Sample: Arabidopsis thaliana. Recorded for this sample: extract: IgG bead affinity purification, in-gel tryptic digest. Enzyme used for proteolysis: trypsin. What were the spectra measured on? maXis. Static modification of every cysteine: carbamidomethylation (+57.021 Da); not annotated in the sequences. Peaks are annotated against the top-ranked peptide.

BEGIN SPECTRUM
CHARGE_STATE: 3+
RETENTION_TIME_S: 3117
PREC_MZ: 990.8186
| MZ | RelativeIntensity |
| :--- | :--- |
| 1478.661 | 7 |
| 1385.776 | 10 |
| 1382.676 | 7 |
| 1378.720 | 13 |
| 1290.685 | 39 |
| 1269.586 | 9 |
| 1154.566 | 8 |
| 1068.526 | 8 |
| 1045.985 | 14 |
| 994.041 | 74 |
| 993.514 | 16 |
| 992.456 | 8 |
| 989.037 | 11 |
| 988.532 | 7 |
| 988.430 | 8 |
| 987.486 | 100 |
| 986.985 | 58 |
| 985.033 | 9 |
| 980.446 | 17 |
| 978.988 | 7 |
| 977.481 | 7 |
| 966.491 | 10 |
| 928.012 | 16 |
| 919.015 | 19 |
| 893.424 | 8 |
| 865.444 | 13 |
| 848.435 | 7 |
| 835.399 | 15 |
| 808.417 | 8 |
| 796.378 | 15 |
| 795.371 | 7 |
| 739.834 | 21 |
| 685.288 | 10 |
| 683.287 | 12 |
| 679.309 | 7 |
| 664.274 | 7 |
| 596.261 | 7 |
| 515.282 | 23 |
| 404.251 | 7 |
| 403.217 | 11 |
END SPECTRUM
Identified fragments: 679.309 [y5], 739.834 [y13-NH3^2+], 835.399 [y7], 988.532 [b10], 1068.526 [b21^2+], 1478.661 [y13-NH3]
Putative IDs:
- GDIHQGPAVLGLAM(ox)VAMSEELGVDM(ox)EIR (prob. 30%)
- GDIHQGPAVLGLAMVAM(ox)SEELGVDM(ox)EIR (prob. 30%)
The peaks do not settle the modification site.